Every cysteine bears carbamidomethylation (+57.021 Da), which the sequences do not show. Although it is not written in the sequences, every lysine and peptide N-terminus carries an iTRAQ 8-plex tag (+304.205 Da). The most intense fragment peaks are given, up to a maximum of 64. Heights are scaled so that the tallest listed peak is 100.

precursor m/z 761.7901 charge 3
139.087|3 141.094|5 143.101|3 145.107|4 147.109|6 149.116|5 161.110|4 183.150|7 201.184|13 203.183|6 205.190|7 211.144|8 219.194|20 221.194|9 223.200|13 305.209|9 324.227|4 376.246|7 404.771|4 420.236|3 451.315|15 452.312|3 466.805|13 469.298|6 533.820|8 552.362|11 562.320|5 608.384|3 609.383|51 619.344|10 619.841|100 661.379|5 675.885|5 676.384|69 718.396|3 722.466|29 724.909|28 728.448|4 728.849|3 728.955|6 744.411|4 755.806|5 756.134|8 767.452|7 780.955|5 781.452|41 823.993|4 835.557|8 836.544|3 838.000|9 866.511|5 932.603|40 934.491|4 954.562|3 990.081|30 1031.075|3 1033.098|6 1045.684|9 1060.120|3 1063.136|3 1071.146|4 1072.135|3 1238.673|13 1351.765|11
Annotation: 619.841 -> b6++; 676.384 -> b7++; 609.383 -> y3+; 781.452 -> b9++; 932.603 -> y6+; 722.466 -> y4+; 724.909 -> b8++; 451.315 -> y1+; 1238.673 -> b6+; 466.805 -> y6++; 1351.765 -> b7+; 552.362 -> y2+; 1045.684 -> y7+; 305.209 -> tag ion; 838.000 -> b10++; 211.144 -> internal-LP; 835.557 -> y5+; 533.820 -> b4++; 376.246 -> b1+; 183.150 -> internal-LP-CO; 469.298 -> b3++; 866.511 -> b11++; 324.227 -> internal-LPL; 954.562 -> y12++
Candidate: AKEEGDLPLIGTK - 99%
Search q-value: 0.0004; Organism: Phaeodactylum tricornutum; Measured neutral mass: 2282.348 Da; Order taken from the database: K2-E3, G5-D6

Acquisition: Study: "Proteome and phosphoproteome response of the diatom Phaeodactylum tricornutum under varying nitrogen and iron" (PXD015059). The sample is from Phaeodactylum tricornutum. The sample: material: cells. The protease here was trypsin. Acquisition instrument: LTQ Orbitrap Velos.